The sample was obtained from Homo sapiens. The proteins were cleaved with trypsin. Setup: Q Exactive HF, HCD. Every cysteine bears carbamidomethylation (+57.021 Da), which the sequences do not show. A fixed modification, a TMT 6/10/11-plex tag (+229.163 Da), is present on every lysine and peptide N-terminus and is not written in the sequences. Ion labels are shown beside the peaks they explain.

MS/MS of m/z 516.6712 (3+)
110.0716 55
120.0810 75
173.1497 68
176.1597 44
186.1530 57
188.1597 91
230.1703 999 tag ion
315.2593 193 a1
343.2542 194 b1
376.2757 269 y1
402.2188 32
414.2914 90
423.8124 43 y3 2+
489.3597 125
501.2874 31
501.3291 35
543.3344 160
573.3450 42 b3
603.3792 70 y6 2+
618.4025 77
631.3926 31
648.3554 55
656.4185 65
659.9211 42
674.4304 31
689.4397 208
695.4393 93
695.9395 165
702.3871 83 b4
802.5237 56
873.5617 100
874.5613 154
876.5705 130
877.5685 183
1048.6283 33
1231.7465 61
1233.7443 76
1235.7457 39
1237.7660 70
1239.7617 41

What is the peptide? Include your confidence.
LTEELKK (strong, 90%) / ITEKLEK (very weak, 5%)
More than one sequence is compatible with the scan.

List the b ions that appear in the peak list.
b1, b3 and b4.

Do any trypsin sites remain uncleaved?
No cut occurred after K6, so the count is 1.

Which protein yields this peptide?
Suppressor of cytokine signaling 6 (SOCS6, O14544), residues 372 to 378 (shared; other genes: 1).

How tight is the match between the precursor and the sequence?
m/z (calc) = 516.6707; error = +1.0 ppm.